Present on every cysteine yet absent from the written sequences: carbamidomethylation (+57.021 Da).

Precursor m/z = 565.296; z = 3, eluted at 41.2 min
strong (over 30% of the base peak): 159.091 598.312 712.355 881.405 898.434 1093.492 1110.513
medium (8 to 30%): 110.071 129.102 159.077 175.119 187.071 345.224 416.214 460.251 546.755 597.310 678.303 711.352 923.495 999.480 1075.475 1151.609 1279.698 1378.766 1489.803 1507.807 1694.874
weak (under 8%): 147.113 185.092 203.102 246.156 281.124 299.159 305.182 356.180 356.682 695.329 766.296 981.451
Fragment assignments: 147.113 [y1] | 416.214 [y4] | 923.495 [y8] | 1151.609 [y10] | 1279.698 [y11] | 1378.766 [y12] | 1507.807 [y13] | 187.071 [b2] | 129.102 [y1-H2O] | 1489.803 [y13-H2O] | 159.077 [a2] | 110.071 [imm H]
Interpretation: GEEVKLDHELKPGDK
Confidence: near certain
Could also be: none found
Modified residues: none; Elemental formula: C73H120N20O26; Matched intensity: 19%; Cleavages seen: 7 of 14; Observed mass: 1692.866 Da; Specificity: one end was not made by the enzyme; Order taken from the database: G1-E2, L6-D7, H8-K11, P12-D14

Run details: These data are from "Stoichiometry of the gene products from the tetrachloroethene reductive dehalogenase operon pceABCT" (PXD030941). Cleaved with trypsin. Which instrument? Orbitrap Exploris 480.